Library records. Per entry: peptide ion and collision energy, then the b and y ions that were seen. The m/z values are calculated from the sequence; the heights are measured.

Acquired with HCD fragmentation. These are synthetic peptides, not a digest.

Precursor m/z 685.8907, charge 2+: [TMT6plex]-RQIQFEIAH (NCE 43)
156.077 100 y1
227.114 16 y2
378.240 13 b4²⁺
386.271 8 b1
451.774 5 b5²⁺
516.295 19 b6²⁺
627.414 4 b3
755.473 6 b4
902.541 6 b5
1031.583 28 b6
1144.668 3 b7

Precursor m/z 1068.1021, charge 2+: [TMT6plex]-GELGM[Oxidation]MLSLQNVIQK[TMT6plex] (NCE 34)
287.192 12 b1
376.276 100 y1
416.234 56 b2
504.334 86 y2
529.318 39 b3
586.340 25 b4
617.418 68 y3
716.487 23 y4
733.375 16 b5
830.530 36 y5
864.416 21 b6
958.588 34 y6
977.500 24 b7
1064.532 13 b8
1071.672 20 y7
1158.704 37 y8
1177.616 9 b9
1271.788 11 y9
1305.674 6 b10
1402.829 9 y10
1419.717 8 b11
1518.786 5 b12

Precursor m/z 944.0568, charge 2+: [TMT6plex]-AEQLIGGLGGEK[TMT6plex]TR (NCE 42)
175.119 35 y1
276.167 6 y2
301.207 51 b1
430.250 81 b2
558.308 100 b3
608.864 3 y10²⁺
633.424 18 y3
671.393 48 b4
784.477 17 b5
841.498 9 b6
876.510 8 y6
898.520 6 b7
989.594 4 y7
1011.604 5 b8
1046.616 4 y8
1068.625 3 b9
1103.637 26 y9
1216.721 14 y10
1329.805 6 y11
1457.864 4 y12

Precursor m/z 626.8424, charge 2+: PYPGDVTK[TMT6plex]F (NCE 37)
166.086 10 y1
261.123 15 b2
496.784 27 y7²⁺
523.344 38 y2
578.316 5 y8²⁺
624.392 85 y3
723.460 46 y4
838.487 27 y5
895.509 81 y6
992.561 100 y7
1155.625 3 y8

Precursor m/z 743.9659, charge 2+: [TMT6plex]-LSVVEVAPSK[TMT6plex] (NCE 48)
343.254 69 b1
376.276 32 y1
430.286 100 b2
463.308 12 y2
529.355 49 b3
560.361 43 y3
628.423 30 b4
631.398 16 y4
730.466 5 y5
757.466 42 b5
856.534 6 b6
859.509 2 y6
927.571 1 b7

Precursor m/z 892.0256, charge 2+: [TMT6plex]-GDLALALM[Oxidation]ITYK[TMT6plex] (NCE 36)
287.192 9 b1
376.276 56 y1
402.219 89 b2
515.303 42 b3
539.339 49 y2
586.340 94 b4
640.387 60 y3
699.424 84 b5
753.471 33 y4
770.461 100 b6
883.545 71 b7
900.506 8 y5
1013.590 6 y6
1030.580 16 b8
1084.627 8 y7
1143.665 6 b9
1197.711 4 y8
1244.712 5 b10
1268.749 4 y9

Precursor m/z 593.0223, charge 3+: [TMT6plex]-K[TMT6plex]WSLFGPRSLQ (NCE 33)
147.076 71 y1
260.160 15 y2
294.218 65 b1²⁺
347.193 4 y3
387.257 51 b2²⁺
430.773 100 b3²⁺
487.315 90 b4²⁺
560.850 77 b5²⁺
589.360 84 b6²⁺
600.346 18 y5
637.887 5 b7²⁺
657.368 50 y6
804.436 53 y7
815.995 16 b10²⁺
917.520 19 y8
1004.552 20 y9
1120.692 5 b5
1190.632 26 y10